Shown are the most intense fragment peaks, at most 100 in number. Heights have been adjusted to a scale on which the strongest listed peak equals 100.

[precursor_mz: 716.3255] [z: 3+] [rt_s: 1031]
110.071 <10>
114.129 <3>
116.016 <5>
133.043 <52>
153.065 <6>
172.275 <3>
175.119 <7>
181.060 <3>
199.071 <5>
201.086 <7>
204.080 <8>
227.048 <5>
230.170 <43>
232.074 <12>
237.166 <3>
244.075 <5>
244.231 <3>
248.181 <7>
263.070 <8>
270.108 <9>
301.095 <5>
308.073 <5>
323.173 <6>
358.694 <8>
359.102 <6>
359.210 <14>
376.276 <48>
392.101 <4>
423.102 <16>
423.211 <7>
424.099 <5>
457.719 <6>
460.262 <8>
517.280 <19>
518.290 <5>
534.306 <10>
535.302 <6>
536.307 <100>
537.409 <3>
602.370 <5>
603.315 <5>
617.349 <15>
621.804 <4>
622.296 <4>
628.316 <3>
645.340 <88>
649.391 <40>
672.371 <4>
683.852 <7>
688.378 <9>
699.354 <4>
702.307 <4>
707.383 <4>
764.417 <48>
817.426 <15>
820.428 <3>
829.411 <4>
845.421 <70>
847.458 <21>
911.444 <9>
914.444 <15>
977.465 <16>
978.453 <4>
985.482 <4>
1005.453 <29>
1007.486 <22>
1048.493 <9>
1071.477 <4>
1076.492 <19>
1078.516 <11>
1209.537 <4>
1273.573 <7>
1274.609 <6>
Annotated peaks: 536.307 = y(2) | 645.340 = b(4) | 845.421 = b(6) | 133.043 = Imm-C(cam) | 376.276 = y(1) | 764.417 = y(4) | 230.170 = tag ion | 649.391 = y(3) | 1005.453 = b(7) | 1007.486 = y(6)-CH4SO | 847.458 = y(5)-CH4SO | 517.280 = b(3) | 1076.492 = b(8) | 423.102 = internal-C[Carbamidomethyl]M[Oxidation]D | 817.426 = a(6) | 617.349 = a(4) | 359.210 = b(1) | 232.074 = internal-C[Carbamidomethyl]A | 1078.516 = y(7)-CH4SO | 911.444 = y(5) | 1048.493 = a(8) | 460.262 = b(2) | 263.070 = internal-M[Oxidation]D | 204.080 = internal-C[Carbamidomethyl]A-CO | 201.086 = internal-AE | 308.073 = internal-C[Carbamidomethyl]M[Oxidation] | 1071.477 = y(6) | 699.354 = b(5)-NH3 | 628.316 = b(4)-NH3
Rank 1: [TMT6plex]-ETGQAEC[Carbamidomethyl]AC[Carbamidomethyl]M[Oxidation]DLC[Carbamidomethyl]K[TMT6plex]
Assignment confidence: 99%
Elemental formula: C79[13C]8H145N21[15N]2O31S4 | Calculated monoisotopic mass: 2145.9569 Da | Precursor mass error: -1.0 ppm | Cleavages seen: 12 of 13 | Protein match: Follistatin-related protein 5 (FSTL5, Q8N475) | Protein's organism: Homo sapiens

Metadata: Source species: Homo sapiens. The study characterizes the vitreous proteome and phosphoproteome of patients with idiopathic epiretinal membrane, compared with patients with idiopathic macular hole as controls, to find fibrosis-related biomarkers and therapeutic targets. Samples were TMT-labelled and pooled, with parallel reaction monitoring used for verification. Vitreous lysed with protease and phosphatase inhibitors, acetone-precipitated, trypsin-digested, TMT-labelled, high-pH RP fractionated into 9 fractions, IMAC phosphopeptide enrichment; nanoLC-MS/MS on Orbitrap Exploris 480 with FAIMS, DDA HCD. Sample conditions: material: vitreous humor. Digestion: trypsin. Fragmentation: HCD; instrument: Orbitrap Exploris 480.